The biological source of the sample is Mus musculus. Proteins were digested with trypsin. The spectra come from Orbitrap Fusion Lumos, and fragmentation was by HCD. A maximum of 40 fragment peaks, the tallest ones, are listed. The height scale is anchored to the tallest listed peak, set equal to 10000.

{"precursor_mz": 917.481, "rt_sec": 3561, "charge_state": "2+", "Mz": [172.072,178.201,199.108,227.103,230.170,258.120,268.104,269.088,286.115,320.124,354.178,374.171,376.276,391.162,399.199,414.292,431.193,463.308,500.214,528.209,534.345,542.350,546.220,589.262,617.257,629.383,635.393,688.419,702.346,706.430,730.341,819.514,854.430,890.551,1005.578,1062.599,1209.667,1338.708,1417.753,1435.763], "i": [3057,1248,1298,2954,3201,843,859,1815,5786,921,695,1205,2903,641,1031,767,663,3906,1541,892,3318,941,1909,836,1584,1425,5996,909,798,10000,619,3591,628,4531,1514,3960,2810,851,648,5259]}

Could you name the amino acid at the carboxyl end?
The residue is lysine (K).

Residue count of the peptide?
The peptide has 16 residues.

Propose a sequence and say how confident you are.
NGNLPEFGDAIATASK(+229.16) - high

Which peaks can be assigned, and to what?
172.072	b2
199.108	int. PE-28
227.103	int. PE
230.170	whole tag
258.120	a3
268.104	b3-18
269.088	b3-17
286.115	b3
320.124	int. FGD
374.171	int. PEF
376.276	y1
391.162	int. FGDA
399.199	b4
431.193	int. PEFG
463.308	y2
534.345	y3
546.220	int. PEFGD
617.257	int. PEFGDA
635.393	y4
688.419	y5-18
706.430	y5
819.514	y6
890.551	y7
1005.578	y8
1062.599	y9
1209.667	y10
1338.708	y11
1417.753	y12-18
1435.763	y12